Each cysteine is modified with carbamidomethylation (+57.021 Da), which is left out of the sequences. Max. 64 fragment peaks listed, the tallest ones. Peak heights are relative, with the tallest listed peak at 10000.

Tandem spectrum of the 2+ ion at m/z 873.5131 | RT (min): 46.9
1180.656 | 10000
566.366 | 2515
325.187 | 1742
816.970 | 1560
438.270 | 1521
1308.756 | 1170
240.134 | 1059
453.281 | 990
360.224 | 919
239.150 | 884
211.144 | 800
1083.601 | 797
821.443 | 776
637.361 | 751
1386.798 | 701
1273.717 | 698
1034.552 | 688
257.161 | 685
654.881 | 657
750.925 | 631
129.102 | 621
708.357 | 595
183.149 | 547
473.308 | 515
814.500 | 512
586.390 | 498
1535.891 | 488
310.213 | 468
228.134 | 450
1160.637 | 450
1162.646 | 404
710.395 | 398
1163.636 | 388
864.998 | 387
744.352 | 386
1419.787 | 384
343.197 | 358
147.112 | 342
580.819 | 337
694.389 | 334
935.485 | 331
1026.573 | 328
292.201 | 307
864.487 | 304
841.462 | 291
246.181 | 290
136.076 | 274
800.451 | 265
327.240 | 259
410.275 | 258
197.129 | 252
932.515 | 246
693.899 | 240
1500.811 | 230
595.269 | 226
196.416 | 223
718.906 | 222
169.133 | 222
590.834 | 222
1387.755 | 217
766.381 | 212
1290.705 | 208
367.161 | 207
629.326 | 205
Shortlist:
#1 IPVQKPGPDEVLINVK | high
Modifications: none | Calculated mass: 1745.0087 Da | Explained intensity: 83% | Bond coverage: 13 of 15 | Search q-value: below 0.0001 | Taxon: Sordaria macrospora | Precursor neutral mass: 1745.012 Da | Peptide ends: one end was not made by the enzyme | Residues the ladder does not order: P8-D9, E10-V11
Fragment ions:
1180.656: y11
566.366: b5
325.187: int PVQ
816.970: y15^2+
438.270: b4
1308.756: y12
453.281: int PVQK
360.224: y3
211.144: b2
1083.601: y10
637.361: b12^2+
1386.798: b13
1273.717: b12
257.161: int QK
654.881: y12^2+
750.925: b14^2+
129.102: y1-H2O
183.149: a2
473.308: y4
814.500: y7
586.390: y5
1535.891: y14
310.213: b3
228.134: int VQ
1160.637: b11
1162.646: y11-H2O
710.395: y13-NH3^2+
1163.636: y11-NH3
864.998: prec-NH3^2+
1419.787: y13-NH3
343.197: y3-NH3
147.112: y1
580.819: b11^2+
1026.573: y9
292.201: b3-H2O
246.181: y2
800.451: b15^2+
410.275: a4
197.129: int PV
932.515: b9
693.899: b13^2+
595.269: int PGPDEV
718.906: y13^2+
169.133: int PV-CO
590.834: y11^2+
367.161: int PGPD

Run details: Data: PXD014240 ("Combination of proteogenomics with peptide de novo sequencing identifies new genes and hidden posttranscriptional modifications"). Organism of origin: Sordaria macrospora. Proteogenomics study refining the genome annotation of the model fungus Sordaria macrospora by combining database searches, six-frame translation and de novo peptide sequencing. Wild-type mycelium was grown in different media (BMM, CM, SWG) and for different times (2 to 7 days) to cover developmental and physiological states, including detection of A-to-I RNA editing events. The sample: strain: R19027 (wild type); genotype: wild type; genome: PRJNA391581; material: mycelium; time: 7 days; medium: BMM liquid medium; method: trypsin digestion, pH 8. Protease used: trypsin.